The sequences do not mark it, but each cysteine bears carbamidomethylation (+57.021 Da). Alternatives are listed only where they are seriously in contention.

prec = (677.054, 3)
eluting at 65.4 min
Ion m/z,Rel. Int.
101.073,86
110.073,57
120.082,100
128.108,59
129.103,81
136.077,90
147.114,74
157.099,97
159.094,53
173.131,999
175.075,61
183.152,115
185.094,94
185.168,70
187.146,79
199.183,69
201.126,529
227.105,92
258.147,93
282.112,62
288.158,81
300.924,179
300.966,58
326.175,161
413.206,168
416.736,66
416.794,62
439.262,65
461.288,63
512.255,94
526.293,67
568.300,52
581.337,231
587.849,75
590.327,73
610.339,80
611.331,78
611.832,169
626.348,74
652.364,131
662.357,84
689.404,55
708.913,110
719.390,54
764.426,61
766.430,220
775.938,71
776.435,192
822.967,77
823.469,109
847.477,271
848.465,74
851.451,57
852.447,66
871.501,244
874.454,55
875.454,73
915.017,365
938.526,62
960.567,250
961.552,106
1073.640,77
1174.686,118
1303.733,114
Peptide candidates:
1. TVSPLDIETIIASVEKTGR - 99%
PTMs: none; Intensity explained: 64%; Bond coverage: 14 of 18; Observed mass: 2028.140 Da
Peak annotations: SP-CO internal (157.099), a(2) (173.131), SP internal (185.094), b(2) (201.126), EK internal (258.147), b(3) (288.158), PLD internal (326.175), SPLD internal (413.206), PLDI internal (439.262), y(4) (461.288), PLDIE internal (568.300), y(16)+++ (581.337), y(11)++ (587.849), y(5) (590.327), y(12)++ (652.364), y(6) (689.404), y(13)++ (708.913), y(14)++ (766.430), y(7) (776.435), y(15)++ (822.967), y(15)++ isotope (823.469), y(8) (847.477), y(16)++ (871.501), y(17)++ (915.017), y(9) (960.567), y(10) (1073.640), y(11) (1174.686), y(12) (1303.733)

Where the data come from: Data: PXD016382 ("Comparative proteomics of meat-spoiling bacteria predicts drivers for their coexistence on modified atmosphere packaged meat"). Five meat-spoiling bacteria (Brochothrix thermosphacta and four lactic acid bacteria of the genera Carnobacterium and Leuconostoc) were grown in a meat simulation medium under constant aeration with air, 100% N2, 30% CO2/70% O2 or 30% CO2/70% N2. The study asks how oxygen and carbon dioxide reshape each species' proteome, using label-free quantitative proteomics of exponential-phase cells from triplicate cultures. Sample conditions: material: bacterial cells; medium: meat simulation medium; time: exponential growth phase. Peptides were produced with trypsin as the protease. Instrument: Q Exactive HF-X (fragmentation by HCD).